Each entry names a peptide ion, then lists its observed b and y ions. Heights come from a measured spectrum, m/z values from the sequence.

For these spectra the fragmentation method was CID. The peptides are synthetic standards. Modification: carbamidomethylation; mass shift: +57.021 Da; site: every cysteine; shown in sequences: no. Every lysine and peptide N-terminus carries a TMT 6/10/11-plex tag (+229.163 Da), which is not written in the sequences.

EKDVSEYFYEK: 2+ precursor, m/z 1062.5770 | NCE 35
359.2128:0.04 b1
376.2757:0.31 y1
505.3183:0.15 y2
573.8240:0.01 b6++
655.3557:0.04 b7++
668.3817:0.21 y3
716.4707:0.14 b2
728.8898:0.05 b8++
810.4215:0.07 b9++
815.4501:0.27 y4
831.4976:1.00 b3
874.9428:0.07 b10++
883.4743:0.37 y10++
930.5660:0.20 b4
978.5134:0.33 y5
1017.5981:0.12 b5
1107.5560:0.09 y6
1146.6406:0.25 b6
1194.5880:0.26 y7
1293.6565:0.86 y8
1309.7040:0.16 b7
1408.6833:0.30 y9
1456.7725:0.22 b8
1619.8357:0.20 b9
1748.8783:0.33 b10
1765.9413:0.06 y10

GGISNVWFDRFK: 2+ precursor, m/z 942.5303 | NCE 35
287.1917:0.03 b1
344.2131:0.06 b2
376.2757:0.12 y1
457.2972:0.11 b3
523.3442:0.12 y2
544.3292:0.07 b4
564.3136:0.01 y6++
613.8478:0.02 y7++
658.3721:0.31 b5
670.8693:0.01 y8++
679.4453:1.00 y3
681.3618:0.09 b10++
714.3853:0.03 y9++
754.8960:0.03 b11++
757.4406:0.28 b6
770.9273:0.01 y10++
794.4722:0.07 y4
799.4380:0.04 y11++
943.5199:0.08 b7
1090.5883:0.07 b8
1127.6199:0.28 y6
1205.6152:0.88 b9
1226.6884:0.09 y7
1340.7313:0.07 y8
1361.7163:0.05 b10
1427.7633:0.14 y9
1508.7848:0.04 b11
1540.8474:0.02 y10
1597.8688:0.03 y11

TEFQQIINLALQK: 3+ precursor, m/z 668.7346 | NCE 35
309.2128:0.03 y3++
331.2179:0.03 b1
376.2757:0.95 y1
401.2734:0.03 y5++
458.2949:0.06 y6++
504.3343:1.00 y2
514.8369:0.08 y7++
571.3790:0.03 y8++
607.3289:0.03 b3
617.4184:0.64 y3
635.4082:0.05 y9++
688.4555:0.33 y4
699.4375:0.17 y10++
735.3875:0.03 b4
772.9717:0.02 y11++
801.5396:0.05 y5
863.4460:0.08 b5
915.5825:0.09 y6
976.5301:0.09 b6
1028.6665:0.02 y7
1089.6141:0.12 b7
1203.6571:0.05 b8
1316.7412:0.03 b9

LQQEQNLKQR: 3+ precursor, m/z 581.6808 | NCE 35
175.1190:0.11 y1
303.1775:0.03 y2
330.7213:0.03 y3++
343.2543:0.26 b1
387.2634:0.14 y4++
444.2849:0.09 y5++
471.3128:0.34 b2
508.3141:1.00 y6++
599.3714:0.29 b3
636.8647:0.14 y8++
660.4354:0.11 y3
700.8940:0.43 y9++
720.9324:0.54 b8++
728.4140:0.74 b4
773.5195:0.03 y4
784.9617:0.83 b9++
856.4726:0.09 b5
887.5624:0.03 y5
970.5155:0.11 b6
1015.6210:0.03 y6
1083.5996:0.03 b7

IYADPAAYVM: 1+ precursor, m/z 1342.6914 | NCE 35
506.3176:0.06 b2
577.3547:0.07 b3
651.3171:0.02 y6
692.3817:1.00 b4
789.4344:0.02 b5
860.4716:0.12 b6
931.5087:0.27 b7
1000.4445:0.02 y9
1094.5720:0.45 b8
1193.6404:0.59 b9